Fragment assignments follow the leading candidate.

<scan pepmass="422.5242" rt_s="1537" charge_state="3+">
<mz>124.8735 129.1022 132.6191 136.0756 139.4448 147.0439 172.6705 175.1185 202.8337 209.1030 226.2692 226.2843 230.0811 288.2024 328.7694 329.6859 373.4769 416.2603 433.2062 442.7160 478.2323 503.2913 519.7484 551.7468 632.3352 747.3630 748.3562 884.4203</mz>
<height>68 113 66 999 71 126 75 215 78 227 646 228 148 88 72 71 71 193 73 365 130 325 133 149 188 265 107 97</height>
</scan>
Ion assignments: imm(Y) (136.08); y8++ (442.72); y5+ (503.29); y7+ (747.36); internal AH (209.10); y1+ (175.12); y4+ (416.26); y6+ (632.34); y10++ (551.75); y10-CH4SO++ (519.75); y9++ (478.23); y8+ (884.42); y2+ (288.20)
First choice: YM[Oxidation]AHDESGALR - confident, 99%
PTMs: oxidation on M2
Precursor mass error: +0.1 ppm
Share of listed intensity explained: 63%
Taxon: Chlamydomonas reinhardtii
Measured neutral mass: 1264.551 Da

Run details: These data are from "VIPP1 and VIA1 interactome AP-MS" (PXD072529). Organisms in this study: Synechocystis sp. PCC 6803 and Chlamydomonas reinhardtii. Cleaved with trypsin. Dissociation method: HCD.